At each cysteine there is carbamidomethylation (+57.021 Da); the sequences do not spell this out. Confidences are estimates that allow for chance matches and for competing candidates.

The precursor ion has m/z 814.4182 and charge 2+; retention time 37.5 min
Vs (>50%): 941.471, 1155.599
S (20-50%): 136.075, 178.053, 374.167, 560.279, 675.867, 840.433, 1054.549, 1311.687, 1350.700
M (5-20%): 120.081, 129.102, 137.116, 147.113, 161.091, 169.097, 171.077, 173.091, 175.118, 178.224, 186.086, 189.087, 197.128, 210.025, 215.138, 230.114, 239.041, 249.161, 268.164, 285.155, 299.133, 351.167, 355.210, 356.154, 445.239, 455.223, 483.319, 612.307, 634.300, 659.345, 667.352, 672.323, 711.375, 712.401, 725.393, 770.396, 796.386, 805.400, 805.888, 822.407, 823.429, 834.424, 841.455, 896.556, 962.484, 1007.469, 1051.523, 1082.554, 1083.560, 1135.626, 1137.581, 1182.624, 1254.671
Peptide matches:
1. STQGVTLTDLQEAEK[+8.0142] (very strong, 99%)
Mass error: +1.6 ppm | Matched intensity: 50% | Backbone bonds with an ion: 9 of 14 | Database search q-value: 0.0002 | Protein match: Protein phosphatase 1 regulatory subunit 12A (PPP1R12A, O14974) | Species: Homo sapiens | Neutral mass: 1626.822 Da | Order taken from the database: S1-T2, T8-D9, Q11-E12, A13-K15
Fragment matches:
mz,ion
137.116,y1-H2O
161.091,a2
171.077,b2-H2O
186.086,int(QG)
189.087,b2
197.128,int(TL-H2O)
215.138,int(TL)
230.114,int(TQ)
285.155,int(QGV)
299.133,b3-H2O
355.210,y3
356.154,b4-H2O
374.167,b4
455.223,b5-H2O
612.307,y5
711.375,y13-H2O(2+)
725.393,y6
770.396,b8-H2O
805.400,p-H2O(2+)
822.407,y7-H2O
941.471,y8
1054.549,y9
1137.581,y10-H2O
1155.599,y10
1254.671,y11
1311.687,y12

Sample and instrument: Sample source (organism): Homo sapiens. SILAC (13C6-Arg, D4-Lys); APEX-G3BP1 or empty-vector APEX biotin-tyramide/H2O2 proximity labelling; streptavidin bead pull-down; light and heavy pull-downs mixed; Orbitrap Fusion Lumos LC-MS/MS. Conditions of this sample: strain: PC-3; material: cells; extract: streptavidin pull-down of APEX-biotinylated proteins; silac mix: light empty-vector APEX control and heavy APEX-G3BP1. The peptides come from proteins digested with trypsin. Setup: Orbitrap Fusion Lumos, HCD.